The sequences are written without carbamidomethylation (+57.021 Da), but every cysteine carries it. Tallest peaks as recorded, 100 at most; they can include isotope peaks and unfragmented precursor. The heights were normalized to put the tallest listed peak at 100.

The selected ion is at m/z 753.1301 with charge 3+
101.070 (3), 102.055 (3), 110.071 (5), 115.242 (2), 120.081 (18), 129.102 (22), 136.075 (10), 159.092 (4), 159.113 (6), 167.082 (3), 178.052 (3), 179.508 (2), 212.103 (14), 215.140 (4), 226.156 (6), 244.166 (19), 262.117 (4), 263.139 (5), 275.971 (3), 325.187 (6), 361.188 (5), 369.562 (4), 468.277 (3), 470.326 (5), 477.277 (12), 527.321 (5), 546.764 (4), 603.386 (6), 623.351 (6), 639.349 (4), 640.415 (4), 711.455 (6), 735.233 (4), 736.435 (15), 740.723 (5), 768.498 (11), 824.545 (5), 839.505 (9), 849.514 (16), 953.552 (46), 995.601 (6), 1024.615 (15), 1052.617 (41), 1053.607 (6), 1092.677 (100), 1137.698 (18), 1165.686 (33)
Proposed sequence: LGRVTIAQGGVLPNIQAVLLPK
Match probability: 0.90
Modifications: none | Precursor error: +0.1 ppm | Matched intensity: 70% | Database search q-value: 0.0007 | Measured neutral mass: 2256.368 Da
Peak annotations: 101.070 [imm Q], 129.102 [y1-H2O+], 212.103 [int(PN)], 215.140 [int(TI)], 226.156 [y2-H2O+], 244.166 [y2+], 325.187 [int(LPN)], 468.277 [b10-H2O++], 470.326 [y4+], 477.277 [b10++], 527.321 [b5+], 603.386 [y11++], 623.351 [int(PNIQAV)], 640.415 [b6+], 711.455 [b7+], 736.435 [b15-H2O++], 768.498 [y7+], 839.505 [b8+], 953.552 [b10+], 1052.617 [b11+], 1092.677 [y10+], 1165.686 [b12+]

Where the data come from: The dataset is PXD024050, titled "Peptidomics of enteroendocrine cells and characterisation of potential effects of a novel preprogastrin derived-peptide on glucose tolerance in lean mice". The sample was obtained from Mus musculus. These peptides were analyzed without prior protease digestion. Data acquired on Q Exactive.